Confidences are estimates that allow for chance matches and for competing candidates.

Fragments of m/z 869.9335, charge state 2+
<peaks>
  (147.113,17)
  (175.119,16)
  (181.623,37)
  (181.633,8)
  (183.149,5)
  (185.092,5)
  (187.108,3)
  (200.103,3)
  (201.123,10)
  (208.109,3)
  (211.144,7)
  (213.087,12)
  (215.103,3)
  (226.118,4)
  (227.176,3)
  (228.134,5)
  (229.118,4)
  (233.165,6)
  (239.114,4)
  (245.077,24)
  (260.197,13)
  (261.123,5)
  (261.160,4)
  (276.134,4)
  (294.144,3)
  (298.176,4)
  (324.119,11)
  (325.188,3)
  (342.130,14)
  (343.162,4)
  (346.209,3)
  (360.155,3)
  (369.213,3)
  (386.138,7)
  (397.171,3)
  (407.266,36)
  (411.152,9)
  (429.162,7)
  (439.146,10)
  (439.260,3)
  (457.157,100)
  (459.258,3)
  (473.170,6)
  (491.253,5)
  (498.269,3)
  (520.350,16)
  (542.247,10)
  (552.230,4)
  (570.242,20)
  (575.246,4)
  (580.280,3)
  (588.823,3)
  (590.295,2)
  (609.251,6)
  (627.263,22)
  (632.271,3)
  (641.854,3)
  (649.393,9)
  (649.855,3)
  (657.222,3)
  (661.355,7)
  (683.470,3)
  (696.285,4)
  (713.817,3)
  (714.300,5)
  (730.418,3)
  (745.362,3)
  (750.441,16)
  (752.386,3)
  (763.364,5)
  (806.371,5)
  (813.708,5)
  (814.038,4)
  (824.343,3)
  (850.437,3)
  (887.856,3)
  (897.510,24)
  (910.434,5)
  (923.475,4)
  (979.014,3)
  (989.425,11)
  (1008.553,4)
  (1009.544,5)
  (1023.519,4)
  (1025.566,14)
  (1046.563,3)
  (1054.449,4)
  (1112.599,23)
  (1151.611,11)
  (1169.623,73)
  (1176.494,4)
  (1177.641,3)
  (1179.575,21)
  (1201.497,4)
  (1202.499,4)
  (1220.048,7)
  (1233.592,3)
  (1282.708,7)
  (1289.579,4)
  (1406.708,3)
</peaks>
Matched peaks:
m/z 147.113: y1 +K
m/z 260.197: y2 +I
m/z 407.266: y3 +F
m/z 520.350: y4 +I
m/z 649.393: y5 +E
m/z 750.441: y6 +T
m/z 897.510: y7 +F
m/z 1025.566: y8 +Q
m/z 1112.599: y9 +S
m/z 1169.623: y10 +G
m/z 1282.708: y11 +L
m/z 641.854: y11^2
m/z 213.087: b2 +[-17.0265]-QT
m/z 342.130: b3 +E
m/z 457.157: b4 +D
m/z 570.242: b5 +L
m/z 627.263: b6 +G
m/z 714.300: b7 +S
m/z 989.425: b9 +QF
m/z 1151.611: y10-H2O
m/z 324.119: b3-H2O
m/z 439.146: b4-H2O
m/z 552.230: b5-H2O
m/z 609.251: b6-H2O
m/z 696.285: b7-H2O
m/z 824.343: b8-H2O
m/z 1201.497: b11-H2O
m/z 185.092: a2
m/z 429.162: a4
m/z 542.247: a5
m/z 201.123: internal-DL-CO
m/z 229.118: internal-DL
m/z 233.165: internal-IF-CO
m/z 245.077: internal-ED
m/z 261.160: internal-IF
m/z 276.134: internal-QF
m/z 491.253: internal-FTEI
m/z 1202.499: b11-H2O+i
Putative peptide: [-17.0265]-QTEDLGSQFTEIFIK, 0.99
Mass error: +3.6 ppm
Explained intensity: 65%
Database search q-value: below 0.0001
Residues the ladder does not order: Q1-T2

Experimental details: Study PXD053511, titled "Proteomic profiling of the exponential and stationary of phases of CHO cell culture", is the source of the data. Origin (species): Cricetulus griseus. The sample: strain: CHO-K1GS (non-antibody producing); material: cell pellet; medium: CD FortiCHO with 4 mM L-glutamine; treatment: cycloheximide before harvest; dose: 100 µg/ml for 5 min; time: 96 h (exponential phase). Protease for the digest: trypsin. The instrument was Orbitrap Eclipse, and the fragmentation method was HCD.